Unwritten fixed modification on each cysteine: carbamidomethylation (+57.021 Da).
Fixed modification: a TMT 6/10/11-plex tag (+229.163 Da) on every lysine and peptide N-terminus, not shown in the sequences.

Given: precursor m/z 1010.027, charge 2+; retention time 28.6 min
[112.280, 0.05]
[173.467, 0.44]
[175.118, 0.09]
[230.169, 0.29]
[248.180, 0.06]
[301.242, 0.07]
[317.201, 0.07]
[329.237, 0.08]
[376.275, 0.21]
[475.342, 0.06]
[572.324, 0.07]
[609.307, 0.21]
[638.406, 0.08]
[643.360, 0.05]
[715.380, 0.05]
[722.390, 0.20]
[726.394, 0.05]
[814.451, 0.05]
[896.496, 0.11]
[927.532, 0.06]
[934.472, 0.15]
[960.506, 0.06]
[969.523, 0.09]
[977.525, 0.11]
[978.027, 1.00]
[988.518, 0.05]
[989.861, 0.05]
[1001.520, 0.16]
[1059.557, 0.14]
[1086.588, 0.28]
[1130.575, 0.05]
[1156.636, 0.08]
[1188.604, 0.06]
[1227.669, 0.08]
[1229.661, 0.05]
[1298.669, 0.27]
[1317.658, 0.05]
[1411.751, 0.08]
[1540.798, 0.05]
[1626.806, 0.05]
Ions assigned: {"376.275": "y1 +K", "475.342": "y2 +V", "638.406": "y3 +Y", "896.496": "y5 +EE", "1059.557": "y6 +Y", "1229.661": "y8 +AV", "329.237": "b1 +V", "572.324": "b3 +NE", "643.360": "b4 +A", "960.506": "b7 +M[Oxidation]AV", "726.394": "b5-64", "1188.604": "b9-64", "1317.658": "b10-64", "301.242": "a1", "978.027": "parent-64^2+", "1001.520": "parent-17^2+", "230.169": "tag ion"}
Sequences that fit:
* VNEAM[Oxidation]AVYEEYVK | 99%
Mods: oxidation on M5 | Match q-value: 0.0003 | Taxon: Chaetomium thermophilum | Precursor neutral mass: 2018.039 Da

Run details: The origin of the sample is Thermochaetoides thermophila. Recorded for this sample: strain: CGMCC 3.17990; material: mycelium; medium: CCM medium; time: 3 days growth; temperature: 30, 50 and 55 °C mixed in one TMT set; fraction: 13. Peptides were generated by digestion with trypsin. Fragmentation was carried out by HCD, with Q Exactive Plus as the instrument.